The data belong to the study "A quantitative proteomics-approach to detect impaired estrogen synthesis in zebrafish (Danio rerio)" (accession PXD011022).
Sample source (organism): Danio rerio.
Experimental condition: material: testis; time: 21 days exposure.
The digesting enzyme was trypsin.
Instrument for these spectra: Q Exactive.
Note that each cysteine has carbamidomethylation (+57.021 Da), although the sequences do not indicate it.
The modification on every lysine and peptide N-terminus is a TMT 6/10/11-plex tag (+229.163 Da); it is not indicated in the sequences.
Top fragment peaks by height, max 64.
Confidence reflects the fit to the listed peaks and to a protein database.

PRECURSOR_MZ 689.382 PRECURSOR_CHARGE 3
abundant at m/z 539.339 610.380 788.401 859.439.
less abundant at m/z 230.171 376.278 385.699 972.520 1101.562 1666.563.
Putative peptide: DVNTEALEILEAYK
Confidence: high, 99%
Modified residues: only the fixed ones | Monoisotopic mass: 2065.1349 Da | Intensity explained: 88% | Species: Danio rerio | Neutral mass: 2065.124 Da | Residues whose order the peaks leave open: D1-E5, I9-E11
Ion assignments:
  859.439 b6
  539.339 y2
  610.380 y3
  788.401 b5
  230.171 tag ion
  1101.562 b8
  972.520 b7
  376.278 y1